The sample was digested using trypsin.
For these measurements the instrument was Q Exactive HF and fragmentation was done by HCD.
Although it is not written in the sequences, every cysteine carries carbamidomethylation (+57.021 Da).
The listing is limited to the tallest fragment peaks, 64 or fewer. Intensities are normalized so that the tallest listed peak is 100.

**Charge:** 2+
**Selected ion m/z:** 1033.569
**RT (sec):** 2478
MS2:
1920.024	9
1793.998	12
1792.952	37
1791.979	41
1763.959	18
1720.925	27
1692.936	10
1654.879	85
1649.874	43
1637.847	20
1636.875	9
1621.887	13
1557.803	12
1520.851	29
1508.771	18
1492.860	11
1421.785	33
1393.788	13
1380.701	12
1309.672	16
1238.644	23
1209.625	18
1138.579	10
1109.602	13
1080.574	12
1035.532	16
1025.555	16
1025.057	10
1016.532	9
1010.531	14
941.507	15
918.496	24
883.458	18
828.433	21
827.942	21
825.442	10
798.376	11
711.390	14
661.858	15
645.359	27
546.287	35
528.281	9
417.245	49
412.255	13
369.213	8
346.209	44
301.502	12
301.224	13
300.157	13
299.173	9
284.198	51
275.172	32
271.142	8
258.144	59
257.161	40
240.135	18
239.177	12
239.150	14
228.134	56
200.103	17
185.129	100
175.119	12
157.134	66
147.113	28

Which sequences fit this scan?
AIVQPGGSVRDELVVEAAQK, 0.99

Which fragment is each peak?
y1 147.11, y2 275.17, y3 346.21, y4 417.25, y5 546.29, y6 645.36, y16 1654.88, y16^2 827.94, y18^2 941.51, b2 185.13, b3 284.20, b4 412.26, b11 1080.57, b12 1209.63, b13^2 661.86, b14 1421.79, b14^2 711.39, b15 1520.85, b16 1649.87, b16^2 825.44, b17 1720.93, b18 1791.98, b19 1920.02, y2-H2O 257.16, y2-NH3 258.14, y5-H2O 528.28, y16-H2O 1636.88, y16-NH3 1637.85, y17-NH3^2 883.46, a2 157.13, a14 1393.79, a16 1621.89, a17 1692.94, a18 1763.96, precursor-NH3^2 1025.06, AQ internal 200.10, VQ internal 228.13, AAQ internal 271.14, VEA internal 300.16, precursor-NH3^2 iso1 1025.56

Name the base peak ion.
Identity of m/z 185.129: b2 - the first 2 residues (AI), charge 1+.

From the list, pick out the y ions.
y1, y2, y3, y4, y5, y6, y16 and y18.

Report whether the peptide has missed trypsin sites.
1, C-terminal to R10.

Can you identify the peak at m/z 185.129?
m/z 185.129, ion b2, the first 2 residues (AI), charge 1+.